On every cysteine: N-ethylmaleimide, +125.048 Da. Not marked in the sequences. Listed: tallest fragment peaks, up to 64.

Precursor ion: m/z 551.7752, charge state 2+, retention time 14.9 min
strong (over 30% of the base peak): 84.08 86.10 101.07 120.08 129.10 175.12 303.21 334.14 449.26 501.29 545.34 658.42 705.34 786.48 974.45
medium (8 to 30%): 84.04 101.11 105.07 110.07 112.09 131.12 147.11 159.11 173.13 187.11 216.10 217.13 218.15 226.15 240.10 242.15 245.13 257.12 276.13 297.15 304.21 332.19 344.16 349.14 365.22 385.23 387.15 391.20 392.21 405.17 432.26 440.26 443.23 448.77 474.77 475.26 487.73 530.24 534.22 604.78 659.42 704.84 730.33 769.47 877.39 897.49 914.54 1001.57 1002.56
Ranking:
* KPFAEHW(diox)R (90%)
Elemental formula: C51H71N15O13
Calculated monoisotopic mass: 1101.5356 Da
Precursor mass error: +0.2 ppm
Share of listed intensity explained: 27%
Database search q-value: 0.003
Protein's organism: Rattus norvegicus
Neutral mass: 1101.536 Da
Assignments: 84.04 = imm(E-H2O), 84.08 = imm(K-NH3), 101.11 = a1, 110.07 = imm(H), 112.09 = imm(R-NH3), 120.08 = imm(F), 175.12 = y1, 226.15 = b2, 487.73 = y7++, 530.24 = y3, 730.33 = y5, 877.39 = y6, 974.45 = y7

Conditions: The sample was sourced from Rattus norvegicus. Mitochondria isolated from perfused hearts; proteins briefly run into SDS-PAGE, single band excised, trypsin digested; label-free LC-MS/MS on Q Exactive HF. Conditions of this sample: material: cardiac mitochondria; treatment: ex vivo ischemia-reperfusion; medium: hyperglycemic Krebs-Henseleit buffer. The sample was digested using trypsin. Spectra from Q Exactive HF.